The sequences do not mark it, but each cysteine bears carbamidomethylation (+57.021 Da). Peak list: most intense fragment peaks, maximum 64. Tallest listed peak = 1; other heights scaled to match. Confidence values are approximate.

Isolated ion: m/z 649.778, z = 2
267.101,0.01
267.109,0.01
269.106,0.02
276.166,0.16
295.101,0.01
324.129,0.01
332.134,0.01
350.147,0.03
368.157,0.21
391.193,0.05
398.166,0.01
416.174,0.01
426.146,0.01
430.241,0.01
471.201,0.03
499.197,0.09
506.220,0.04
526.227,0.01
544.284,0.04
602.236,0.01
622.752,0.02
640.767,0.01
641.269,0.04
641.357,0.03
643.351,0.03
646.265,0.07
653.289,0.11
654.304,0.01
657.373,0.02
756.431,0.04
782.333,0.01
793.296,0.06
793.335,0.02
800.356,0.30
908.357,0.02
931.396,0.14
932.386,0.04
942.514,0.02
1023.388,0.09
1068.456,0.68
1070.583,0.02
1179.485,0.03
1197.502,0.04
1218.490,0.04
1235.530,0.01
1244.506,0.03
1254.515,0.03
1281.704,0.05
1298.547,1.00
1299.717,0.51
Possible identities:
  TEHMFFDDTR (0.99)
Modifications: none
Molecular formula: C56H79N15O19S
Bonds covered: 8 of 9
Protein's organism: Caulobacter vibrioides
Fragment assignments: int(EH) = 267.109, int(HM) = 269.106, y2 = 276.166, b3-H2O = 350.147, b3 = 368.157, y3 = 391.193, int(HMF) = 416.174, a4 = 471.201, b4 = 499.197, y4 = 506.220, p-H2O 2+ = 640.767, p-NH3 2+ = 641.269, b5 = 646.265, y5 = 653.289, b6 = 793.335, y6 = 800.356, b7 = 908.357, y7 = 931.396, b8 = 1023.388, y8 = 1068.456, y9-H2O = 1179.485, y9 = 1197.502, p = 1298.547
Further peaks fit a co-eluting peptide: KTQWLVNPTGR [z=2] - y4 = 430.241, b4 = 544.284, y6 = 643.351, b5 = 657.373, y7 = 756.431, y8 = 942.514

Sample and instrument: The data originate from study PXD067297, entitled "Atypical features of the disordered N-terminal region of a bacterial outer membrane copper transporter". The analysed material came from Caulobacter vibrioides NA1000. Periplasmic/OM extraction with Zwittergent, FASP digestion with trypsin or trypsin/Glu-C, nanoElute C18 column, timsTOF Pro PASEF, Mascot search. Conditions of this sample: strain: NA1000; medium: PYE. Protease used: trypsin. Acquired on timsTOF Pro.